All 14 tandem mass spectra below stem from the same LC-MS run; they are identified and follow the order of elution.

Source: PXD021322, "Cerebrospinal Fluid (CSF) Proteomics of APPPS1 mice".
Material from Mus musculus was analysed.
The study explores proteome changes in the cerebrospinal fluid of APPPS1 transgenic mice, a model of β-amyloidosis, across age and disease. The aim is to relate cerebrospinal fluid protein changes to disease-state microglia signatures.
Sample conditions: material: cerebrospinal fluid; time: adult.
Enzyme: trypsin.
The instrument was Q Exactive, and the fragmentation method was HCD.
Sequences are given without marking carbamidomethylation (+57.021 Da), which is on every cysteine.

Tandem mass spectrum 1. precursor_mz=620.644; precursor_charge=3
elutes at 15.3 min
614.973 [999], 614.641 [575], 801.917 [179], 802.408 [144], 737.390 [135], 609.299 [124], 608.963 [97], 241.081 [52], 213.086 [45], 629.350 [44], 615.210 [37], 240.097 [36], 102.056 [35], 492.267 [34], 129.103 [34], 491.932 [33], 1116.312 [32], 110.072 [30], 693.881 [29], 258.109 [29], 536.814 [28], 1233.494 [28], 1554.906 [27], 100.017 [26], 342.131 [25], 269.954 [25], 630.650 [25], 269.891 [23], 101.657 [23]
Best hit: QEESESVRKEQVQQR, probability 90%
Ion assignments:
- 614.973: precursor-NH3^3+
- 614.641: precursor-H2O^3+
- 801.917: y13^2+
- 737.390: y12^2+
- 241.081: b2-NH3
- 629.350: y10^2+
- 240.097: b2-H2O
- 102.056: imm(E)
- 492.267: y12^3+ iso1
- 491.932: y12^3+
- 693.881: y11^2+
- 258.109: b2

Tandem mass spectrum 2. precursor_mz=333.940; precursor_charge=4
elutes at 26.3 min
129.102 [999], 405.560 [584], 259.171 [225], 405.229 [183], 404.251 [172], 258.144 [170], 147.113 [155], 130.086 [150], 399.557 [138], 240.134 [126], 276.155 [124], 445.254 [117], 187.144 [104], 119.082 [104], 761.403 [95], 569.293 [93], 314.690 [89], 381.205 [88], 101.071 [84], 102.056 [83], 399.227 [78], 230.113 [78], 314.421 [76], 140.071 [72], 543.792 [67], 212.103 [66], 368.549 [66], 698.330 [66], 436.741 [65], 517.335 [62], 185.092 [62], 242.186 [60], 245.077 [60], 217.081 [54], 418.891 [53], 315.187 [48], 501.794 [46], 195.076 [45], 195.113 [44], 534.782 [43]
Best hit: TQTLKDELKEK, probability 99%
Ion assignments:
- 129.102: y1-H2O
- 259.171: y4^2+
- 404.251: y3
- 258.144: y2-H2O
- 147.113: y1
- 130.086: y1-NH3
- 276.155: y2
- 445.254: y7^2+
- 761.403: y6
- 314.690: y5-H2O^2+
- 381.205: y6^2+
- 101.071: imm(Q)
- 102.056: imm(E)
- 230.113: b2
- 212.103: b2-H2O
- 368.549: y9^3+
- 436.741: y7-NH3^2+
- 517.335: y4
- 501.794: y8^2+

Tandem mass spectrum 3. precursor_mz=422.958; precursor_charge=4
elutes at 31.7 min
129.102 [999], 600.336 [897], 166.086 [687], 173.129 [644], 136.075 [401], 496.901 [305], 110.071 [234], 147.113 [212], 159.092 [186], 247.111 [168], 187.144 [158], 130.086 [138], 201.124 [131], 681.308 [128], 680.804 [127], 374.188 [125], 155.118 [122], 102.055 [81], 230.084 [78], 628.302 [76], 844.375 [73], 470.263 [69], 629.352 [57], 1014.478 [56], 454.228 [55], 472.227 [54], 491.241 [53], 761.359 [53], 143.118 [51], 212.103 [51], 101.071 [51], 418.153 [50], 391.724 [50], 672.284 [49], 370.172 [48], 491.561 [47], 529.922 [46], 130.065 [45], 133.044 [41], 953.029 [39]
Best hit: TVKWCAVSEHENTK, probability 99%
Ion assignments:
- 129.102: y1-H2O
- 173.129: a2
- 496.901: y12^3+
- 110.071: imm(H)
- 147.113: y1
- 159.092: imm(W)
- 130.086: y1-NH3
- 201.124: b2
- 681.308: y11^2+ iso1
- 680.804: y11^2+
- 102.055: imm(E)
- 628.302: y5
- 844.375: y7
- 1014.478: y9
- 472.227: y8^2+
- 491.241: y4
- 418.153: internal WCA
- 672.284: y11-NH3^2+
- 370.172: y6-H2O^2+
- 529.922: y13^3+
- 133.044: imm(C(cam))

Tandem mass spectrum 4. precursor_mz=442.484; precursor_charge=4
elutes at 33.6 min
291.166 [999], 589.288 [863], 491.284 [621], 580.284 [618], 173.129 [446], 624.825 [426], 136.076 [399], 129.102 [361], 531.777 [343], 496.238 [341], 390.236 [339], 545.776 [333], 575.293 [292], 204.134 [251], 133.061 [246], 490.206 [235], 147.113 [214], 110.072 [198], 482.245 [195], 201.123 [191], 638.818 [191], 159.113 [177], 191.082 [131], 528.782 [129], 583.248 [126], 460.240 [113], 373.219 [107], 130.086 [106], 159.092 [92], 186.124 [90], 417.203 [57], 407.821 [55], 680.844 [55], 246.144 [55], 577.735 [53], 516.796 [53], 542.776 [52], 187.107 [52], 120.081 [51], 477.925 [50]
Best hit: GRGENYRGTVSVTVSGK, probability 99%
Ion assignments:
- 291.166: y3
- 589.288: b11^2+
- 491.284: y5
- 580.284: b11-H2O^2+
- 173.129: internal TV-CO
- 136.076: imm(Y)
- 129.102: y1-H2O
- 496.238: b9^2+
- 390.236: y4
- 545.776: b10^2+
- 204.134: y2
- 147.113: y1
- 201.123: internal TV
- 638.818: b12^2+
- 130.086: y1-NH3
- 186.124: y2-H2O
- 417.203: b7^2+
- 680.844: b13-NH3^2+
- 246.144: y5^2+
- 187.107: y2-NH3

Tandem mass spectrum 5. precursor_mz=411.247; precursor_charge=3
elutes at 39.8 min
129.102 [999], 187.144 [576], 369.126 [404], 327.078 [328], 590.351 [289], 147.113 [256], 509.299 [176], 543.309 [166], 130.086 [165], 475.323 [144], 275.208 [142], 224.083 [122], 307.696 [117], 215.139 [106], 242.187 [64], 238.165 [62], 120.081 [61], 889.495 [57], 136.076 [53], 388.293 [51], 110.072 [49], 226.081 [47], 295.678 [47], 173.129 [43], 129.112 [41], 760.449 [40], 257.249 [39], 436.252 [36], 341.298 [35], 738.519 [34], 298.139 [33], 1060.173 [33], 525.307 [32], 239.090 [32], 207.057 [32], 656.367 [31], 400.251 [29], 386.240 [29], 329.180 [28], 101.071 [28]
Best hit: TLKEAVDSLKK, probability 99%
Ion assignments:
- 129.102: y1-H2O
- 187.144: a2
- 590.351: y5
- 147.113: y1
- 509.299: y9^2+
- 543.309: b5
- 130.086: y1-NH3
- 475.323: y4
- 275.208: y2
- 215.139: b2
- 242.187: internal LK
- 238.165: y4^2+
- 889.495: y8
- 388.293: y3
- 295.678: y5^2+
- 760.449: y7
- 436.252: y8-H2O^2+
- 525.307: b5-H2O
- 329.180: internal KEA

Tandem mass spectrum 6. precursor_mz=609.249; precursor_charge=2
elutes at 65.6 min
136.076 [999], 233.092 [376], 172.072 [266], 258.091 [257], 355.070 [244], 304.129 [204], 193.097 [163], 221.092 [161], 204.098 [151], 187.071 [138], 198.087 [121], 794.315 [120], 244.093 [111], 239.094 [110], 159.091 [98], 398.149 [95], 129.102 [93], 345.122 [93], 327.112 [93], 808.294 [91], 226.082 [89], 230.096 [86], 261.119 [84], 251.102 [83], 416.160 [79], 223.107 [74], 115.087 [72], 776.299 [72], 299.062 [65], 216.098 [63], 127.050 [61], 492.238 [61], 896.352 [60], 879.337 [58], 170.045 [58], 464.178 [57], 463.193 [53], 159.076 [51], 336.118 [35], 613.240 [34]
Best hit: YSAPCSAGYGNA, probability 90%
Ion assignments:
- 136.076: imm(Y)
- 233.092: b2-H2O
- 172.072: internal GN
- 258.091: internal PC
- 304.129: b3-H2O
- 193.097: internal GY-CO
- 221.092: internal GY
- 204.098: y2
- 187.071: y2-NH3
- 198.087: internal SAG-H2O
- 794.315: b8
- 244.093: y3-NH3
- 345.122: internal PCS
- 327.112: internal PCS-H2O
- 230.096: internal PC-CO
- 261.119: y3
- 251.102: b2
- 416.160: internal SAPC
- 223.107: a2
- 776.299: b8-H2O
- 216.098: internal SAG
- 896.352: y9
- 879.337: y9-NH3
- 464.178: y5-NH3
- 159.076: internal SA

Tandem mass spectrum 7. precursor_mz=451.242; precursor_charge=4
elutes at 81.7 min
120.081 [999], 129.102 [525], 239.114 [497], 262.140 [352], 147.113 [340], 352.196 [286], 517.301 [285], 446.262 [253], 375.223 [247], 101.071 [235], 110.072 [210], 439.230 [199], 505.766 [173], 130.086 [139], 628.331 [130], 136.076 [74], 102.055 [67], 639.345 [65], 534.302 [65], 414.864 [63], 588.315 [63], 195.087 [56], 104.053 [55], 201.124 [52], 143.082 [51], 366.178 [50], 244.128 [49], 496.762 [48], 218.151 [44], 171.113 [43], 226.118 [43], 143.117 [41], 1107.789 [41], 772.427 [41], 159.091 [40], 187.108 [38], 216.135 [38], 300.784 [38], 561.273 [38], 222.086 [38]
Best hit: THISISKDQFQAALDK, probability 99%
Ion assignments:
- 120.081: imm(F)
- 129.102: y1-H2O
- 239.114: b2
- 262.140: y2
- 147.113: y1
- 352.196: b3
- 517.301: y5
- 446.262: y4
- 375.223: y3
- 101.071: imm(Q)
- 110.072: imm(H)
- 439.230: b4
- 505.766: b9^2+
- 130.086: y1-NH3
- 628.331: y6-NH3
- 639.345: b6
- 534.302: b5-H2O
- 201.124: internal IS
- 143.082: internal AA
- 244.128: y2-H2O
- 496.762: b9-H2O^2+
- 216.135: internal SK

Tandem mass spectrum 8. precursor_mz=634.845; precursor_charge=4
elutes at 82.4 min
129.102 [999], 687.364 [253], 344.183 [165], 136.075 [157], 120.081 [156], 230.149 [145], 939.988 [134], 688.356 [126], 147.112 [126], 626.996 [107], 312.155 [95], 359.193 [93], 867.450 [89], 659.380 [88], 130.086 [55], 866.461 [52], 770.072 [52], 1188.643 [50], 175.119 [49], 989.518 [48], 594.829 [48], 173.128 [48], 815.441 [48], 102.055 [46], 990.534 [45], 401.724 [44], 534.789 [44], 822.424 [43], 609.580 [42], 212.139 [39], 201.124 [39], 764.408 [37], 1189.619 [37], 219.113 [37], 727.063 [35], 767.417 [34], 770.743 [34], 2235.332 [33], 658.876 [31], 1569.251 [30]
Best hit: TKESLVFAQTDKPIYKPGQMVR, probability 90%
Ion assignments:
- 687.364: y6
- 344.183: y6^2+
- 136.075: imm(Y)
- 120.081: imm(F)
- 230.149: b2
- 939.988: y16^2+
- 626.996: y16^3+
- 359.193: b3
- 866.461: y15^2+
- 1188.643: y10
- 175.119: y1
- 989.518: y17^2+
- 594.829: y10^2+
- 173.128: internal SL-CO
- 815.441: y7
- 102.055: imm(E)
- 822.424: y14-NH3^2+
- 609.580: y21^4+
- 212.139: b2-H2O
- 201.124: internal SL
- 219.113: internal FA
- 658.876: y11^2+

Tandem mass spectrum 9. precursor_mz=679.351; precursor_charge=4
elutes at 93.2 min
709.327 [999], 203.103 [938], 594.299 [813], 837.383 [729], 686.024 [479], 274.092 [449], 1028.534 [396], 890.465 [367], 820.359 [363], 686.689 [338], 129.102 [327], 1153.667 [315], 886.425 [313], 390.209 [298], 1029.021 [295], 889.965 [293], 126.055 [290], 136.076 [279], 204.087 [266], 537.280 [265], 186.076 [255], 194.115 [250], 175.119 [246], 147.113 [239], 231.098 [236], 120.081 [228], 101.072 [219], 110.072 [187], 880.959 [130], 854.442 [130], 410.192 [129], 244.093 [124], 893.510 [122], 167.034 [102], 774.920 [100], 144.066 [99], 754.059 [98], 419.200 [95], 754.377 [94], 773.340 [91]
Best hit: TENQDGKIPEKVTPVAAVQDGFTNR, probability 90%
Ion assignments:
- 709.327: y6
- 203.103: a2
- 594.299: y5
- 837.383: y7
- 890.465: b17^2+ iso1
- 820.359: y7-NH3
- 886.425: b8
- 390.209: y3
- 889.965: b17^2+
- 537.280: y4
- 175.119: y1
- 231.098: b2
- 120.081: imm(F)
- 101.072: imm(Q)
- 880.959: b17-H2O^2+
- 854.442: b16^2+
- 410.192: y7-H2O^2+
- 244.093: internal EN
- 419.200: y7^2+
- 773.340: b7

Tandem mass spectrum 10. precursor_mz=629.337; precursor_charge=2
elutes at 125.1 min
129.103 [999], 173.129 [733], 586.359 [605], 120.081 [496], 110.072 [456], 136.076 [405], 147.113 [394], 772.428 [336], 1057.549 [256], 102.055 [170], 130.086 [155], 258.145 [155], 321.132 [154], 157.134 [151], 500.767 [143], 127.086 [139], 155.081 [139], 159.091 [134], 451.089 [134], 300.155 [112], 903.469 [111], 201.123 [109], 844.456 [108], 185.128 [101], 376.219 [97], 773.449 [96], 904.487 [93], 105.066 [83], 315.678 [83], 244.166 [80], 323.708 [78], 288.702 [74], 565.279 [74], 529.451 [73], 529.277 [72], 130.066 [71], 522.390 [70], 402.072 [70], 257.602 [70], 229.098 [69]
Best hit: SLGPMWPITQK, probability 99%
Ion assignments:
- 129.103: y1-H2O
- 173.129: a2
- 586.359: y5
- 147.113: y1
- 772.428: y6
- 1057.549: y9
- 130.086: y1-NH3
- 258.145: b3
- 500.767: y8^2+
- 127.086: internal GP-CO
- 155.081: internal GP
- 159.091: imm(W)
- 903.469: y7
- 201.123: b2
- 376.219: y3
- 529.277: y9^2+
- 229.098: internal PM

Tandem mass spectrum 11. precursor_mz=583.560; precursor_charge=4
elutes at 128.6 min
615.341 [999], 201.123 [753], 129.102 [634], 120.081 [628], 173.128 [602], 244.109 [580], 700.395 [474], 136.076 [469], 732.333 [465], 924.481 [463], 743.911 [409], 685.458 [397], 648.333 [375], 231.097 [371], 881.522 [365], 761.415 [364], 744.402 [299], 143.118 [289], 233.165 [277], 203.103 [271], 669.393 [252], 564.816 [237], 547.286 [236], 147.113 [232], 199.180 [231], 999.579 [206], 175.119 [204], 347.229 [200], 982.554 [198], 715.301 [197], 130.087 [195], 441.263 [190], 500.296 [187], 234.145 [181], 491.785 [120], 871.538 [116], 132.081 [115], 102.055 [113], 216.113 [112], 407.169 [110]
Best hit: IFNNGADLSGITEENAPLKLSK, probability 90%
Ion assignments:
- 615.341: y11^2+
- 201.123: internal LS
- 129.102: y1-H2O
- 120.081: imm(F)
- 173.128: internal LS-CO
- 700.395: y13^2+
- 732.333: b7
- 743.911: y14^2+
- 685.458: y6
- 231.097: internal TE
- 233.165: a2
- 203.103: internal TE-CO
- 564.816: y10^2+
- 147.113: y1
- 999.579: y9
- 347.229: y3
- 982.554: y9-NH3
- 715.301: b7-NH3
- 130.087: y1-NH3
- 500.296: y9^2+
- 234.145: y2
- 491.785: y9-NH3^2+
- 102.055: imm(E)

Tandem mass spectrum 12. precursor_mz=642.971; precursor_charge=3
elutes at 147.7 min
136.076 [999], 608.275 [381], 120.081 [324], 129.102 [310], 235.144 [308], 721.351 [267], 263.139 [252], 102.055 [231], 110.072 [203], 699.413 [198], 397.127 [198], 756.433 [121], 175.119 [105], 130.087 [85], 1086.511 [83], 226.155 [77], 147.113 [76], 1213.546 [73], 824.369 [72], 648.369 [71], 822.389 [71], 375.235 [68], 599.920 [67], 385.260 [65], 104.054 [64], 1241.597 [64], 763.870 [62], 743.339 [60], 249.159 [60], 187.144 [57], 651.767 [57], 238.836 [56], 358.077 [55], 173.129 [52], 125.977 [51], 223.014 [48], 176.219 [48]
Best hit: VYIYNGMYTTLGDMTGK, probability 90%
Ion assignments:
- 136.076: imm(Y)
- 608.275: y6
- 129.102: y1-H2O
- 235.144: a2
- 721.351: y7
- 263.139: b2
- 130.087: y1-NH3
- 1086.511: y10
- 147.113: y1
- 824.369: b7-NH3
- 822.389: y8
- 104.054: imm(M)

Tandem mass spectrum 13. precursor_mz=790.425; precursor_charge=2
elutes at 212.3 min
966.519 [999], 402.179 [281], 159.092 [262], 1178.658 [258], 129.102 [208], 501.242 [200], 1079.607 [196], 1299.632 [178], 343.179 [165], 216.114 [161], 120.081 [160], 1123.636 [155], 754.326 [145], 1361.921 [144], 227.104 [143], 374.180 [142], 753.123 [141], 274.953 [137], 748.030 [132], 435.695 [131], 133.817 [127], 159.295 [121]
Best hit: THYVLHAQAIDRR, probability 90%
Ion assignments:
- 966.519: y8
- 402.179: b3
- 1178.658: y10
- 501.242: b4
- 1079.607: y9
- 374.180: a3

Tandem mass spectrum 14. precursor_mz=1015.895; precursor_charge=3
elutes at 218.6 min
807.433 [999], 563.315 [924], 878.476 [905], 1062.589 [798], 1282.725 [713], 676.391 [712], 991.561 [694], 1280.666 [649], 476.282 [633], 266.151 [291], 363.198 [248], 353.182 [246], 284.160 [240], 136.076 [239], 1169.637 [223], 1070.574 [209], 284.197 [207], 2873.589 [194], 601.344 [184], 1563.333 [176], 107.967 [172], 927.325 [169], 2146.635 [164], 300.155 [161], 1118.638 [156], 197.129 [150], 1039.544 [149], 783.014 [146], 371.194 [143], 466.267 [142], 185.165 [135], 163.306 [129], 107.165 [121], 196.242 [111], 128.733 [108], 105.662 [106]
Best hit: LVALNSDKNTLISPVSISMALAMLSLSTR, probability 90%
Ion assignments:
- 807.433: y7
- 563.315: y5
- 878.476: y8
- 1062.589: y10
- 1282.725: b12
- 676.391: y6
- 991.561: y9
- 1280.666: y12
- 476.282: y4
- 266.151: internal SPV-H2O
- 363.198: y3
- 284.160: internal SPV
- 1169.637: b11
- 284.197: b3
- 197.129: internal PV
- 1039.544: b10-NH3
- 371.194: internal SPVS
- 185.165: a2